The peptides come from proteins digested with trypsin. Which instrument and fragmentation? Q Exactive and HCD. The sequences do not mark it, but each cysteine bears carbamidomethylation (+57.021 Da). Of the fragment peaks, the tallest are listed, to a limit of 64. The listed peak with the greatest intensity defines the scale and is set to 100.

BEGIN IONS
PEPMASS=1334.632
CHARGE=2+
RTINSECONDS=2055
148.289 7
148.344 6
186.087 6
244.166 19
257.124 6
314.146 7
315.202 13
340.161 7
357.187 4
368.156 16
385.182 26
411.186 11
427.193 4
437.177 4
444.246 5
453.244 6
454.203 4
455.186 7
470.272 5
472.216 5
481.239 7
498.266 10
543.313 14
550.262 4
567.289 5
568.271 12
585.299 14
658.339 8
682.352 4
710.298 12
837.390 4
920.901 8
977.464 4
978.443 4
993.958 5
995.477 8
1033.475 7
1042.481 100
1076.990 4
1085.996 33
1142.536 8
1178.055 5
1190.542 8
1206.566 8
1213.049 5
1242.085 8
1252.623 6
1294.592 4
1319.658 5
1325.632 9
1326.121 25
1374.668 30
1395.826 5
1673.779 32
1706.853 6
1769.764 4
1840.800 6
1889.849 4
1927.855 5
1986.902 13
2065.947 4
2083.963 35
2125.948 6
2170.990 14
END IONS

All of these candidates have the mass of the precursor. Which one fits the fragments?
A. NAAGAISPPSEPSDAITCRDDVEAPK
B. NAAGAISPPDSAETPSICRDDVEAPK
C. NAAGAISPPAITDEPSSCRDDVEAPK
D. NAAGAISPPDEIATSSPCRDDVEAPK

Option A. The b and y ions that match come to 31 for A, 25 for B, 25 for C and 25 for D.

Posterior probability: 0.99
Ion assignments: 186.087 [b2]; 244.166 [y2]; 257.124 [b3]; 314.146 [b4]; 315.202 [y3]; 357.187 [a5]; 368.156 [b5-NH3]; 385.182 [b5]; 411.186 [internal-PPSE]; 444.246 [y4]; 470.272 [a6]; 481.239 [b6-NH3]; 498.266 [b6]; 543.313 [y5]; 567.289 [b7-H2O]; 568.271 [b7-NH3]; 585.299 [b7]; 658.339 [y6]; 682.352 [b8]; 837.390 [y15^2+]; 977.464 [b11-H2O]; 978.443 [b11-NH3]; 993.958 [y18^2+]; 995.477 [b11]; 1033.475 [y19-H2O^2+]; 1042.481 [y19^2+]; 1076.990 [y20-H2O^2+]; 1085.996 [y20^2+]; 1142.536 [y21^2+]; 1178.055 [y22^2+]; 1190.542 [y10]; 1206.566 [y23^2+]; 1213.049 [b24^2+]; 1242.085 [y24^2+]; 1294.592 [b14]; 1325.632 [p-H2O^2+]; 1326.121 [p-NH3^2+]; 1374.668 [y12]; 1673.779 [y15]; 1889.849 [y17]; 1986.902 [y18]; 2065.947 [y19-H2O]; 2083.963 [y19]; 2125.948 [b21]; 2170.990 [y20]